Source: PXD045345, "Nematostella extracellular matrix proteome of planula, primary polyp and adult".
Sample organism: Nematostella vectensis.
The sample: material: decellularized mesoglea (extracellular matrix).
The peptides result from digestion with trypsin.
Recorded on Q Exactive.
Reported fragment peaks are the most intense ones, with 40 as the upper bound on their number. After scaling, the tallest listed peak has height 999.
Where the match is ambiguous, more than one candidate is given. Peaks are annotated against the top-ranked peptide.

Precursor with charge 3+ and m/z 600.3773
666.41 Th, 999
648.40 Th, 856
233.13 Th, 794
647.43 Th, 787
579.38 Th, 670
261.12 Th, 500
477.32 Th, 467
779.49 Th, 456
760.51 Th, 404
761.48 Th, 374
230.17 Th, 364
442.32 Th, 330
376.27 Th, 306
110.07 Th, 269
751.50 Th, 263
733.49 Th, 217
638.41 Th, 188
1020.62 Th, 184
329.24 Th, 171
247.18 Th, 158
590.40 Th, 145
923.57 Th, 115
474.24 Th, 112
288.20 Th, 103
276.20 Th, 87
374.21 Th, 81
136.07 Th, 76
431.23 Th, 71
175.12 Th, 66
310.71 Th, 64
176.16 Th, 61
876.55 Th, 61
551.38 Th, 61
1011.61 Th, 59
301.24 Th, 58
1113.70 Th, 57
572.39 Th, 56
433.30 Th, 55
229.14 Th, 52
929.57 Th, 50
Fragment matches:
376.27	y1 +K[TMT6plex]
477.32	y2 +T
590.40	y3 +L
647.43	y4 +G
760.51	y5 +L
923.57	y6 +Y
1020.62	y7 +P
329.24	b1 +[TMT6plex]-V
442.32	b2 +L
579.38	b3 +H
666.41	b4 +S
779.49	b5 +I
876.55	b6 +P
572.39	y3-H2O
648.40	b4-H2O
761.48	b5-H2O
301.24	a1
551.38	a3
638.41	a4
751.50	a5
233.13	internal PY-CO
261.12	internal PY
374.21	internal IPY
431.23	internal PYLG
110.07	imm H
136.07	imm Y
230.17	intact tag
Best match: [TMT6plex]-VLHSIPYLGLTK[TMT6plex] [confident, 99%]
Error: -1.2 ppm
Source protein: Uncharacterized protein (NEMVEDRAFT_v1g248510, A7T1G1)
Protein positions: 154-165
Taxon: Nematostella vectensis
Measured neutral mass: 1798.110 Da